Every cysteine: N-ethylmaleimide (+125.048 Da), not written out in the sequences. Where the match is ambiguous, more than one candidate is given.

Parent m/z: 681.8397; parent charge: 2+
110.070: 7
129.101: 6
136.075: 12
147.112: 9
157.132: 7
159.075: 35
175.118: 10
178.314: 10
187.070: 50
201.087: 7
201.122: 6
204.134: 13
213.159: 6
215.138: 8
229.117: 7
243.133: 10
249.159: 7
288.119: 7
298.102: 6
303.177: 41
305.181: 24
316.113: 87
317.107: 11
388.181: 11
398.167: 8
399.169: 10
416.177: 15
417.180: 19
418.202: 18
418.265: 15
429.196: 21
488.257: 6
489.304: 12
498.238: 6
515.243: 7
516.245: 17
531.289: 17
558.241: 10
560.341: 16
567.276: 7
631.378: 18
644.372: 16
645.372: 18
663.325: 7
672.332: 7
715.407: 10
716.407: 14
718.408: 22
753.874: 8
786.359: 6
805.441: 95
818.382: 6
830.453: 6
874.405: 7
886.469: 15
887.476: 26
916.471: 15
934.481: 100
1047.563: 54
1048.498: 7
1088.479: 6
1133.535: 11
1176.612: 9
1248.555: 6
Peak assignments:
129.10,y1-H2O
147.11,y1
159.08,a2
187.07,b2
201.09,AE internal
204.13,y2
215.14,LT internal
243.13,EL internal
288.12,a3
298.10,b3-H2O
305.18,y3
316.11,b3
418.27,y4
429.20,b4
489.30,y5
558.24,b5
560.34,y6
631.38,y7
718.41,y8
805.44,y9
916.47,y10-H2O
934.48,y10
1047.56,y11
1176.61,y12
Candidate: DAELESSAAALTGK (prob. 0.99)
Calculated mass: 1361.6674 Da
Observed mass: 1361.665 Da
Stretches of unproven order: D1-A2

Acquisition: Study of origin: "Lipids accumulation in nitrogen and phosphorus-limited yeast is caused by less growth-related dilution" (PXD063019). Species in the dataset: Yarrowia lipolytica and Rhodotorula toruloides. Sample conditions: strain: IFO0880; material: cells; method: label-free data-dependent acquisition, Orbitrap Fusion Lumos. Digestion of the proteins employed trypsin. Ion dissociation was performed by HCD.